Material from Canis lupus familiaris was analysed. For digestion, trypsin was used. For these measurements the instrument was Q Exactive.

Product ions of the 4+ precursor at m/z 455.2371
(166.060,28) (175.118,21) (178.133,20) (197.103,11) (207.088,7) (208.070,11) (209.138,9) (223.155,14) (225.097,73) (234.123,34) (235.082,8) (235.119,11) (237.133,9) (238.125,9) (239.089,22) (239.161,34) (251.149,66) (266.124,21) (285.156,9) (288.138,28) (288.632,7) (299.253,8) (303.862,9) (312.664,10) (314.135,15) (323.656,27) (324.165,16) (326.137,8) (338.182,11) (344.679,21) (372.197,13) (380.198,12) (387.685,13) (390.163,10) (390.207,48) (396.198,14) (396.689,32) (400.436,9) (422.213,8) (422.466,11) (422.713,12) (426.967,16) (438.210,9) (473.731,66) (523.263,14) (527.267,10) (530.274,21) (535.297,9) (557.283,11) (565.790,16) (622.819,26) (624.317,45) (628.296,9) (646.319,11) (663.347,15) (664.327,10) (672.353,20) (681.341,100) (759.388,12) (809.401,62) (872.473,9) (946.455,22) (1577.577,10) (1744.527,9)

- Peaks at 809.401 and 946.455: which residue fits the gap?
  Observed 137.054, residue mass 137.059, matched to histidine (H).

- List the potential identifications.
  LHSHVNALHQGPHTNR, firm, 99%

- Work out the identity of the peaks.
  681.341 y6, 225.097 internal HS, 251.149 b2, 473.731 y8^2+, 809.401 y7, 390.207 y3, 624.317 y5, 396.689 y7-NH3^2+, 622.819 y11^2+, 946.455 y8, 175.118 y1, 344.679 b6^2+, 266.124 internal HQ, 530.274 y9^2+, 672.353 y12^2+, 426.967 y15^4+, 565.790 y10^2+, 324.165 internal SHV, 663.347 y12-H2O^2+, 223.155 a2, 523.263 y14^3+, 396.198 y7-H2O^2+, 372.197 y3-H2O, 759.388 b7, 380.198 b7^2+, 197.103 internal HS-CO, 235.119 internal PH, 338.182 b3, 557.283 y10-NH3^2+, 312.664 y5^2+, 527.267 y4, 209.138 internal HV-CO, 872.473 b8, 438.210 internal SHVN, 237.133 internal HV, 285.156 internal VNA, 238.125 b4^2+, 422.213 internal HVNA, 207.088 internal HS-H2O